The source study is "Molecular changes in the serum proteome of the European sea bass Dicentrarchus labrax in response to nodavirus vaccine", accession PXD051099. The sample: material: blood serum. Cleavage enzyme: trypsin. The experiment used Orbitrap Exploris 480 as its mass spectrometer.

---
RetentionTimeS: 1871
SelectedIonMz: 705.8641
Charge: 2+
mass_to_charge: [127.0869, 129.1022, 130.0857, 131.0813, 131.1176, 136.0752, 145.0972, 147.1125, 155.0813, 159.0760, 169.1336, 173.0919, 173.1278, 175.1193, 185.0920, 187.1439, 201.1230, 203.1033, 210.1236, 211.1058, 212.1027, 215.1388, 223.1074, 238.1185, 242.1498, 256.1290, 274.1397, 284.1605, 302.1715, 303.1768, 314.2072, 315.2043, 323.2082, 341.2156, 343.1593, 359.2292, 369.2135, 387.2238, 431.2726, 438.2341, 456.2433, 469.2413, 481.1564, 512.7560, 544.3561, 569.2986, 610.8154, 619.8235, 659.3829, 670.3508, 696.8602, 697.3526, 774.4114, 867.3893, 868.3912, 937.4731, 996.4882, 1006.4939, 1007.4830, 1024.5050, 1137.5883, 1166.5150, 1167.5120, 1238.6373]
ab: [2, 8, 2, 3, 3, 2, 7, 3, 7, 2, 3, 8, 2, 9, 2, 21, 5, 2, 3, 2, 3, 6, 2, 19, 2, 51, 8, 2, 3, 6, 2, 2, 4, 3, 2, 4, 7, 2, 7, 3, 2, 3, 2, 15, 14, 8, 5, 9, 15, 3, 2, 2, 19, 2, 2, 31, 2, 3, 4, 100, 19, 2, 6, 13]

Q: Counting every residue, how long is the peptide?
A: 12 residues.

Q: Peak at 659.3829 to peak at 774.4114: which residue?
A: They sit 115.0285 apart, and that matches aspartate (D) (residue mass 115.0269).

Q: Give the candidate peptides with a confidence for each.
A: ATTISYDDIKQR
ID confidence: 99%
Lower-ranked matches: nothing close

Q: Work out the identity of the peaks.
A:
mz,ion
175.1193,y1
303.1768,y2
431.2726,y3
544.3561,y4
659.3829,y5
774.4114,y6
937.4731,y7
469.2413,y7(2+)
1024.5050,y8
512.7560,y8(2+)
1137.5883,y9
569.2986,y9(2+)
1238.6373,y10
619.8235,y10(2+)
670.3508,y11(2+)
173.0919,b2
274.1397,b3
387.2238,b4
1006.4939,y8-18
1007.4830,y8-17
610.8154,y10-18(2+)
155.0813,b2-18
256.1290,b3-18
369.2135,b4-18
456.2433,b5-18
145.0972,a2
359.2292,a4
696.8602,parent-18(2+)
697.3526,parent-17(2+)
173.1278,int(IS-28)
185.0920,int(TT-18)
187.1439,int(TI-28)
201.1230,int(IS)
203.1033,int(TT)
215.1388,int(TI)
284.1605,int(TIS-18)
302.1715,int(TIS)
481.1564,int(SYDD)
136.0752,imm(Y)